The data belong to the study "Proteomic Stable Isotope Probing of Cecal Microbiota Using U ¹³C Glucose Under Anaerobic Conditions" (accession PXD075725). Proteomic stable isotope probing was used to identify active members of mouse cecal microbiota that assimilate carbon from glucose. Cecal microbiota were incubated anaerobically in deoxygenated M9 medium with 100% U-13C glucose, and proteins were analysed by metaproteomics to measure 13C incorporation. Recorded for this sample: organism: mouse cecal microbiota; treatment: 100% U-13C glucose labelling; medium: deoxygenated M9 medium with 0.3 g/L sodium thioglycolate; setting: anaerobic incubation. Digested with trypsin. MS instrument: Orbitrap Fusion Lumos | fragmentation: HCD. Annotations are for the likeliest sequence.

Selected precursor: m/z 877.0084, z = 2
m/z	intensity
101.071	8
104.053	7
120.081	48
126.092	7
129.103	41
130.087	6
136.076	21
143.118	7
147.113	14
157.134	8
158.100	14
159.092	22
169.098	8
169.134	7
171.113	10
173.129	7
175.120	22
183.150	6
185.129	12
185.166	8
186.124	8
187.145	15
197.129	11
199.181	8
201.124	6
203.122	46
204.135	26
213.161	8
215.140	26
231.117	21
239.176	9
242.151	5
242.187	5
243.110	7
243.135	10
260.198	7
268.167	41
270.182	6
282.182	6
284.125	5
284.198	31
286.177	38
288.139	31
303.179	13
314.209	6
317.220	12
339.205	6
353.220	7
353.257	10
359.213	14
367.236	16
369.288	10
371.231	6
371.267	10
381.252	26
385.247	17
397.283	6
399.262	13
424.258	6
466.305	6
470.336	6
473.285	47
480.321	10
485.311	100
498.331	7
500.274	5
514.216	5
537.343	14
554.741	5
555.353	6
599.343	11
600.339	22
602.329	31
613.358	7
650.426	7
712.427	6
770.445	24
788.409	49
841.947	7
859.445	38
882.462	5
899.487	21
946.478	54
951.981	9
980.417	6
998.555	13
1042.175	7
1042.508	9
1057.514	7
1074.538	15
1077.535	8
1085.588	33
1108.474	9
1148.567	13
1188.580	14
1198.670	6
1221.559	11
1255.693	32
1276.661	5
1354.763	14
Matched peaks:
- y1, 147.113
- y2, 204.135
- y3, 317.220
- y5, 485.311
- y6, 600.339
- y8, 770.445
- y9, 899.487
- y10, 998.555
- y11, 1085.588
- y12, 1198.670
- y13, 1255.693
- y14, 1354.763
- b2, 185.129
- b3, 286.177
- b4, 399.262
- b5, 498.331
- b6, 555.353
- y1-H2O, 129.103
- y1-NH3, 130.087
- y2-H2O, 186.124
- y4-NH3, 371.231
- y9-NH3, 882.462
- b3-H2O, 268.167
- b4-H2O, 381.252
- b5-H2O, 480.321
- b6-H2O, 537.343
- b7-H2O, 650.426
- a2, 157.134
- a4, 371.267
- a5, 470.336
- int(AIG), 242.151
- int(IVG), 270.182
- int(PAI), 282.182
- int(DPA), 284.125
- int(TIV), 314.209
- int(PAIG), 339.205
- int(ATIV), 385.247
Likeliest peptide: LATIVGLSVEGIDPAIGK
Assignment confidence: 0.99
Chemical formula: C79H137N19O25 | Monoisotopic mass: 1752.0033 Da | Order not fixed by the main ion series: L1-A2, G11-I12, P14-A15